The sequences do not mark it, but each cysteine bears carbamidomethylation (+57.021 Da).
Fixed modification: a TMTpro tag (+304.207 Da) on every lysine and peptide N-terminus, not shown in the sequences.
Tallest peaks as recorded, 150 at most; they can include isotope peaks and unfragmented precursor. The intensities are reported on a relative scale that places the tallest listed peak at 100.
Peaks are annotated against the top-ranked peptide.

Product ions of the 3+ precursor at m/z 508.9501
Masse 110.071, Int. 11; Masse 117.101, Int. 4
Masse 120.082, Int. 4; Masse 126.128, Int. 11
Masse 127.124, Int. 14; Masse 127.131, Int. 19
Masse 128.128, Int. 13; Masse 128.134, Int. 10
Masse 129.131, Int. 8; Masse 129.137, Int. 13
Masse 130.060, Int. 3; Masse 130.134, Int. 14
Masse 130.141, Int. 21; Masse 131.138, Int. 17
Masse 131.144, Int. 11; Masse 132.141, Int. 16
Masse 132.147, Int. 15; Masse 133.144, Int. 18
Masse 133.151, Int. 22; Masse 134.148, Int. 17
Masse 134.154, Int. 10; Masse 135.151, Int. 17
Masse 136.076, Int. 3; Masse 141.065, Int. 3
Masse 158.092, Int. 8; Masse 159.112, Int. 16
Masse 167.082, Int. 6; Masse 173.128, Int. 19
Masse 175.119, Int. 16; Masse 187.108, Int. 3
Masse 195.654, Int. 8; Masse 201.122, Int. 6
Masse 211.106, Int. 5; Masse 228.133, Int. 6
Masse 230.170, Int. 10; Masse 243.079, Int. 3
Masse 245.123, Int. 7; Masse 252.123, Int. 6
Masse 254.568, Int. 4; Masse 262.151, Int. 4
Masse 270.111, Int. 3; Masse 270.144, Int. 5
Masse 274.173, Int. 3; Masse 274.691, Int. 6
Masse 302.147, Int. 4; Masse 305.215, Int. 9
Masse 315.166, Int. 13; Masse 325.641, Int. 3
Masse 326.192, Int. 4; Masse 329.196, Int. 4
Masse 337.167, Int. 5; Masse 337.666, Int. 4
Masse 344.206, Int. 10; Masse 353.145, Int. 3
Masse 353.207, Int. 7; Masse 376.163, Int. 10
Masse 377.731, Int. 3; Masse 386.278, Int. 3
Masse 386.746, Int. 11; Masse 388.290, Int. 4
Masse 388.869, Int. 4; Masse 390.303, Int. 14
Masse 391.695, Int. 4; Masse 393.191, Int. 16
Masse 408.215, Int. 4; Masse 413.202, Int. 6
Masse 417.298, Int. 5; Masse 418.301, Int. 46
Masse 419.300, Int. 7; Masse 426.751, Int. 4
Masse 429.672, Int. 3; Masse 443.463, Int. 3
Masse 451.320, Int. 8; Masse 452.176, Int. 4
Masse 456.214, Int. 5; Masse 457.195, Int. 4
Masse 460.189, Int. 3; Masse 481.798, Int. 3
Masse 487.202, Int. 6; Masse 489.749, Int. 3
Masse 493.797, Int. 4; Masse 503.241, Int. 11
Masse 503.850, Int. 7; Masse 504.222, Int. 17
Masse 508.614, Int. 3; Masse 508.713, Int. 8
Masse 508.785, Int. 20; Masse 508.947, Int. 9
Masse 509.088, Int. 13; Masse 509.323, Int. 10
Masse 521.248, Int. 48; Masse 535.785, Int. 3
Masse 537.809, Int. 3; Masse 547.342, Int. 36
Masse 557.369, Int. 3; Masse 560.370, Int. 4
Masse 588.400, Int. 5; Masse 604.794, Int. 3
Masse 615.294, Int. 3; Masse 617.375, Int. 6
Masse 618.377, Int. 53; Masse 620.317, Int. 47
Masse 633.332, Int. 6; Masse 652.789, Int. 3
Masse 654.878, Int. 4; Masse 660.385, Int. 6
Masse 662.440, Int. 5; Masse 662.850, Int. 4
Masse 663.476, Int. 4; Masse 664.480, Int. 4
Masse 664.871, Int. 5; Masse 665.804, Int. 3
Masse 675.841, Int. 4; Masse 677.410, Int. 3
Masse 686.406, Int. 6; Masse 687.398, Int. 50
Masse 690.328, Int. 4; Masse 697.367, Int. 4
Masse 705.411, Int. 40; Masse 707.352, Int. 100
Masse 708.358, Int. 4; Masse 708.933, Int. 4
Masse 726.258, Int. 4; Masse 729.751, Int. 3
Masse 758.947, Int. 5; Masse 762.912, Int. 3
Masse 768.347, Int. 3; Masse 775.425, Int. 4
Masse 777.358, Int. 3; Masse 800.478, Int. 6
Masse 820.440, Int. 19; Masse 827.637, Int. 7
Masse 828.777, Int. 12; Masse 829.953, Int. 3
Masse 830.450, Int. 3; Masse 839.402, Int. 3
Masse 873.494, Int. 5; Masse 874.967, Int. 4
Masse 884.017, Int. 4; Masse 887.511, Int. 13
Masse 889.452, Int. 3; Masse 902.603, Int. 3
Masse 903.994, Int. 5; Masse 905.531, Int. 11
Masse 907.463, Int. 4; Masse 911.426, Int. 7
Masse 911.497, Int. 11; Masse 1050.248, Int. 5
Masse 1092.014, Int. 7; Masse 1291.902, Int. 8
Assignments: 175.119 is y1+ +R; 262.151 is y2+ +S; 393.191 is y3+ +M; 521.248 is y4+ +Q; 620.317 is y5+ +V; 707.352 is y6+ +S; 820.440 is y7+ +L; 907.463 is y8+ +S; 489.749 is y9++ +A; 418.301 is b1+ +I; 547.342 is b2+ +E; 618.377 is b3+ +A; 705.411 is b4+ +S; 905.531 is b6+ +LS; 158.092 is y1-NH3+; 245.123 is y2-NH3+; 376.163 is y3-NH3+; 503.241 is y4-H2O+; 504.222 is y4-NH3+; 252.123 is y4-H2O++; 302.147 is y5-NH3++; 690.328 is y6-NH3+; 889.452 is y8-H2O+; 687.398 is b4-H2O+; 800.478 is b5-H2O+; 887.511 is b6-H2O+; 390.303 is a1+; 508.947 is p+++; 159.112 is int. SV-CO; 173.128 is int. SL-CO; 187.108 is int. SV; 201.122 is int. SL; 228.133 is int. VQ; 315.166 is int. SVQ; 305.215 is cleaved tag; 126.128 is reporter; 127.124 is reporter; 127.131 is reporter; 128.128 is reporter; 128.134 is reporter; 129.131 is reporter; 129.137 is reporter; 130.134 is reporter; 130.141 is reporter; 131.138 is reporter; 131.144 is reporter; 132.141 is reporter; 132.147 is reporter; 133.144 is reporter; 133.151 is reporter; 134.148 is reporter; 134.154 is reporter; 135.151 is reporter; 708.358 is y6+ isotope
Shortlist: {"IEASLSVQMSR": "99%"}
PTMs: only the fixed ones | Theoretical neutral mass: 1523.8302 Da | Error: -1.1 ppm | Backbone bonds with an ion: 10 of 10 | Source protein: Protein-cysteine N-palmitoyltransferase HHAT-like protein (HHATL, Q9HCP6) | Residues the ladder does not order: none

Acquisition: Organism(s): Homo sapiens. Sample conditions: run type: fraction series; material: spinal cord tissue; extract: high-pH reversed-phase peptide fraction; fraction: 86. Proteolytic enzyme: trypsin. Spectra from Orbitrap Astral, fragmentation method HCD.